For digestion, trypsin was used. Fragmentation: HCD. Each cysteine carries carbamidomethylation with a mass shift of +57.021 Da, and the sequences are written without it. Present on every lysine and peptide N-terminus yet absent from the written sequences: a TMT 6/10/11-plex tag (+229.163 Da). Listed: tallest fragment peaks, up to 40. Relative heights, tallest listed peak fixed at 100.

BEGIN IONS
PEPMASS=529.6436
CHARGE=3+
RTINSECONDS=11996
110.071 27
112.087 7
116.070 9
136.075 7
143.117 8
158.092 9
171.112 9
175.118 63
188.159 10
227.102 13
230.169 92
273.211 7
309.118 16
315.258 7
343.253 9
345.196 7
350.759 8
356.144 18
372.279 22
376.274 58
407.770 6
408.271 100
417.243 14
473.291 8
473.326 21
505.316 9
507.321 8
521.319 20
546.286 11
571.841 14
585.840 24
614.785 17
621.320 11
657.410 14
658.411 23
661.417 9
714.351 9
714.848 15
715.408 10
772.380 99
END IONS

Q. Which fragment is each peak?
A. 175.118 is y(1) | 417.243 is y(3) | 546.286 is y(4) | 772.380 is y(6) | 343.253 is b(1) | 350.759 is b(2)^2+ | 408.271 is b(3)^2+ | 521.319 is b(5)^2+ | 585.840 is b(6)^2+ | 158.092 is y(1)-NH3 | 315.258 is a(1) | 227.102 is int(PE) | 356.144 is int(PEE) | 473.291 is int(KD) | 112.087 is immonium R-NH3 | 230.169 is tag ion

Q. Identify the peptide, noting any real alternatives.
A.
* IKDPEEIER | 99%

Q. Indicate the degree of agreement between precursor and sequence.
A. Using the theoretical m/z of 529.6433, one obtains an error of +0.5 ppm.